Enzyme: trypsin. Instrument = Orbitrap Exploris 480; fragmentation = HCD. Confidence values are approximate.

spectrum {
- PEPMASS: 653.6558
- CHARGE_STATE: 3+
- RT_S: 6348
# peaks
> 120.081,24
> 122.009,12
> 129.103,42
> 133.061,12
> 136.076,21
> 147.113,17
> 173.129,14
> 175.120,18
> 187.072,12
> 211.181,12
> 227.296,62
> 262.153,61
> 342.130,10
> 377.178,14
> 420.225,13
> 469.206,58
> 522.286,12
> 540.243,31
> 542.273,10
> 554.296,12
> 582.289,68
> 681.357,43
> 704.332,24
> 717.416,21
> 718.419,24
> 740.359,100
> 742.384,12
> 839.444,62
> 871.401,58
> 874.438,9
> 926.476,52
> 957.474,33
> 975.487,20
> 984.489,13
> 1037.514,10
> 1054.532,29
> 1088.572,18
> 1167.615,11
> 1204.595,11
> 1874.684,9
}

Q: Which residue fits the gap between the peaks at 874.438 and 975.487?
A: Peak-to-peak difference 101.049; matches threonine (T), residue mass 101.048.

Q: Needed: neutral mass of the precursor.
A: Computed: 1957.946 Da. Method: (m/z − 1.00728) × 3.

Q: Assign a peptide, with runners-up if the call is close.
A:
  KITMDDLGTLMSLYDSR - 0.99

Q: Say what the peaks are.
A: immonium Y = 136.076, y1+ = 175.120, y2+ = 262.153, y3+ = 377.178, y4+ = 540.243, b6+ = 704.332, y6+ = 740.359, y7+ = 871.401, b8+ = 874.438, b9-H2O+ = 957.474, b9+ = 975.487, y8+ = 984.489, b10+ = 1088.572

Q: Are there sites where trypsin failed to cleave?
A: Yes, 1: after K1.

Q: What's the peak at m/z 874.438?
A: At m/z 874.438 the ion is b8+, which denotes the first 8 residues (KITMDDLG), charge 1+.